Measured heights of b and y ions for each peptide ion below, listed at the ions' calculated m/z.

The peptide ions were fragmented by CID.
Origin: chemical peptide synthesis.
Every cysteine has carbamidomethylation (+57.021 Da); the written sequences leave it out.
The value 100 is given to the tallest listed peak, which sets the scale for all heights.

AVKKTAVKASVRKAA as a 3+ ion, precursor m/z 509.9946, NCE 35
171.113 2 b2
289.187 1 y3
299.208 2 b3
316.198 5 y6(2+)
351.716 17 y7(2+)
413.779 42 b8(2+)
415.764 20 y8(2+)
427.303 6 b4
445.288 6 y4
449.298 38 b9(2+)
465.298 9 y9(2+)
492.814 17 b10(2+)
500.817 21 y10(2+)
528.350 22 b5
542.348 16 b11(2+)
544.357 11 y5
551.341 31 y11(2+)
599.388 14 b6
615.388 48 y12(2+)
620.398 7 b12(2+)
631.389 95 y6
679.436 100 y13(2+)
684.446 19 b13(2+)
698.456 16 b7
702.426 53 y7
719.964 4 b14(2+)
728.970 11 y14(2+)
826.551 4 b8
830.521 6 y8

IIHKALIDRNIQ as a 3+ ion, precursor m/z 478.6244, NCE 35
147.076 6 y1
227.175 7 b2
260.160 2 y2
265.656 2 y4(2+)
282.187 1 b5(2+)
338.729 5 b6(2+)
364.234 4 b3
374.203 1 y3
379.711 3 y6(2+)
395.271 13 b7(2+)
436.253 3 y7(2+)
452.784 3 b8(2+)
530.305 5 y4
535.819 7 y9(2+)
563.366 4 b5
587.856 11 b10(2+)
604.349 100 y10(2+)
644.398 66 b11(2+)
645.331 26 y5
660.891 22 y11(2+)
676.450 4 b6
758.416 4 y6
942.537 3 y8

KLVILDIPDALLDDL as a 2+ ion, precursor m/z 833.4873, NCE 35
247.129 2 y2
341.255 3 b3
362.156 4 y3
454.339 12 b4
475.240 10 y4
504.310 1 b9(2+)
539.829 6 b10(2+)
567.423 13 b5
588.324 9 y5
596.371 11 b11(2+)
652.913 16 b12(2+)
659.361 6 y6
682.450 16 b6
710.427 24 b13(2+)
767.940 74 b14(2+)
774.388 6 y7
795.534 100 b7
871.441 84 y8
892.587 3 b8
984.525 11 y9
1007.614 6 b9
1078.651 22 b10
1099.552 11 y10
1191.735 37 b11
1212.636 17 y11
1304.819 16 b12
1325.720 7 y12
1419.846 4 b13
1424.788 3 y13
1534.873 2 b14

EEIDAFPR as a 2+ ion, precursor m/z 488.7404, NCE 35
175.119 5 y1
259.092 6 b2
272.172 100 y2
359.698 22 y6(2+)
372.177 3 b3
419.240 87 y3
424.219 1 y7(2+)
558.241 3 b5
605.304 37 y5
705.309 2 b6
718.388 11 y6